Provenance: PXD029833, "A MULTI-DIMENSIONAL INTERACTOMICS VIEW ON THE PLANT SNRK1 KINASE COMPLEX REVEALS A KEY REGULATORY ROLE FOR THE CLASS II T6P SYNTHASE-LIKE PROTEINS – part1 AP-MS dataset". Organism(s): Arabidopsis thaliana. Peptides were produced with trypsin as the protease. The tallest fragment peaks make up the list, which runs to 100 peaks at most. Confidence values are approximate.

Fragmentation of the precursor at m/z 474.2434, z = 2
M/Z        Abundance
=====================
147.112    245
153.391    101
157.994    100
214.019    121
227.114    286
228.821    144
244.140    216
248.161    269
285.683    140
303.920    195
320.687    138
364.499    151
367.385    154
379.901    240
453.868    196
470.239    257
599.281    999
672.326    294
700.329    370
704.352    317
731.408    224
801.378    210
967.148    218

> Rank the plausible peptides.
SRPEETTK
Probability: 0.98
Runners-up: -

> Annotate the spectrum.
[(147.112, "y1"), (227.114, "b2-NH3"), (244.140, "b2"), (248.161, "y2"), (470.239, "b4"), (599.281, "b5"), (700.329, "b6"), (704.352, "y6"), (801.378, "b7")]

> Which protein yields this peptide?
DNA-damage-repair/toleration protein 111 (DRT111, P42698), residues 340 to 347 (not unique: other genes encoding it, 2).